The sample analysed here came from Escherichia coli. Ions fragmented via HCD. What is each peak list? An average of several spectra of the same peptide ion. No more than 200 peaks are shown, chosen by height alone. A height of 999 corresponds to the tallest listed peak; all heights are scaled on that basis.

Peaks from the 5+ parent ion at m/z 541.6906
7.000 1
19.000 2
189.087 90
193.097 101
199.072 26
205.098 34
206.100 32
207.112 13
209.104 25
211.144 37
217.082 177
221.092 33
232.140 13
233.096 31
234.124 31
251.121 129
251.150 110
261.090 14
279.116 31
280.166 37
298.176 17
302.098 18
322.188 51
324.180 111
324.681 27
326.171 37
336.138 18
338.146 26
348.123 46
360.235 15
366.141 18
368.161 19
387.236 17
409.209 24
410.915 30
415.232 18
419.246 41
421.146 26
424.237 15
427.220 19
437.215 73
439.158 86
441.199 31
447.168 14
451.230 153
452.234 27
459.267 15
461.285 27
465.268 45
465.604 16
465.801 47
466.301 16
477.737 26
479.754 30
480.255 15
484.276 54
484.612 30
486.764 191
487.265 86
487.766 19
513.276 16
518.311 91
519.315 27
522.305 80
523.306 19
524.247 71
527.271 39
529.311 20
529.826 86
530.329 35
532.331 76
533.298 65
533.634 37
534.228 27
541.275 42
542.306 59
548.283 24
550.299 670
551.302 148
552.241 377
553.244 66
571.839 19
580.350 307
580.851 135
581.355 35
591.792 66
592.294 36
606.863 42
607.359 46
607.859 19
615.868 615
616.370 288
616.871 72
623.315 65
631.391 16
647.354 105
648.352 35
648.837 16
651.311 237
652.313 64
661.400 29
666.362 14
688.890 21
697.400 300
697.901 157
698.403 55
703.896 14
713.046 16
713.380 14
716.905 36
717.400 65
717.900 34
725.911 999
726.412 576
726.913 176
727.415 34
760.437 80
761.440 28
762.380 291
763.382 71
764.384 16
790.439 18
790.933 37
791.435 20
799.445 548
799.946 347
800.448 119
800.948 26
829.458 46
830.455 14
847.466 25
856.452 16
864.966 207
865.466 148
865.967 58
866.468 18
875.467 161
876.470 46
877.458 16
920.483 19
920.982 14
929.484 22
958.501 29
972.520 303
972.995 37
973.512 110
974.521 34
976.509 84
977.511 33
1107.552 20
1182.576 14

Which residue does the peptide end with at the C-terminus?
Arginine, symbol R.

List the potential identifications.
IHAEVPLSEMFGYATQLRSLTKGR
Conf.: high
Other possibilities: -

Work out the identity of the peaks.
189.087 (int. SE-CO), 193.097 (int. GY-CO), 199.072 (int. SE-H2O), 205.098 (int. FG), 209.104 (int. HA), 211.144 (int. PL), 217.082 (int. SE), 221.092 (int. GY), 232.140 (y2), 233.096 (int. EM-CO), 251.121 (int. MF-CO), 251.150 (b2), 261.090 (int. EM), 279.116 (int. MF), 280.166 (int. PLS-H2O), 298.176 (int. PLS), 322.188 (b3), 324.180 (b6++), 324.681 (b6++ iso1), 326.171 (int. EVP), 336.138 (int. MFG), 338.146 (int. HAE), 348.123 (int. SEM), 360.235 (y3), 368.161 (int. FGY), 387.236 (y10+++), 410.915 (y11+++), 415.232 (b8-H2O++), 424.237 (b8++), 427.220 (int. PLSE), 437.215 (int. HAEV), 451.230 (b4), 452.234 (b4 iso1), 461.285 (y4), 465.268 (y12+++), 465.604 (y12+++ iso1), 465.801 (y8++), 466.301 (y8++ iso1), 479.754 (b9-H2O++), 480.255 (b9-H2O++ iso1), 484.276 (y13+++), 484.612 (y13+++ iso1), 522.305 (a5), 523.306 (a5 iso1), 529.826 (y9++), 530.329 (y9++ iso1), 533.298 (y14+++), 533.634 (y14+++ iso1), 550.299 (b5), 551.302 (b5 iso1), 571.839 (y10-NH3++), 580.350 (y10++), 580.851 (y10++ iso1), 581.355 (y10++ iso2), 606.863 (y11-H2O++), 607.359 (y11-NH3++), 607.859 (y11-NH3++ iso1), 615.868 (y11++), 616.370 (y11++ iso1), 616.871 (y11++ iso2), 647.354 (b6), 648.352 (b6 iso1), 661.400 (y6), 688.890 (y12-NH3++), 697.400 (y12++), 697.901 (y12++ iso1), 698.403 (y12++ iso2), 716.905 (y13-H2O++), 717.400 (y13-NH3++), 717.900 (y13-NH3++ iso1), 725.911 (y13++), 726.412 (y13++ iso1), 726.913 (y13++ iso2), 727.415 (y13++ iso3), 760.437 (b7), 761.440 (b7 iso1), 790.439 (y14-H2O++), 790.933 (y14-NH3++), 791.435 (y14-NH3++ iso1), 799.445 (y14++), 799.946 (y14++ iso1), 800.448 (y14++ iso2), 800.948 (y14++ iso3), 829.458 (b8-H2O), 830.455 (b8-H2O iso1), 847.466 (b8), 856.452 (y15-NH3++), 864.966 (y15++), 865.466 (y15++ iso1), 865.967 (y15++ iso2), 866.468 (y15++ iso3), 920.483 (y16-H2O++), 920.982 (y16-H2O++ iso1), 929.484 (y16++), 958.501 (b9-H2O), 972.995 (y17++), 976.509 (b9), 977.511 (b9 iso1), 1107.552 (b10)

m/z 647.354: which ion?
m/z 647.354 is b6: the first 6 residues (IHAEVP), charge 1+.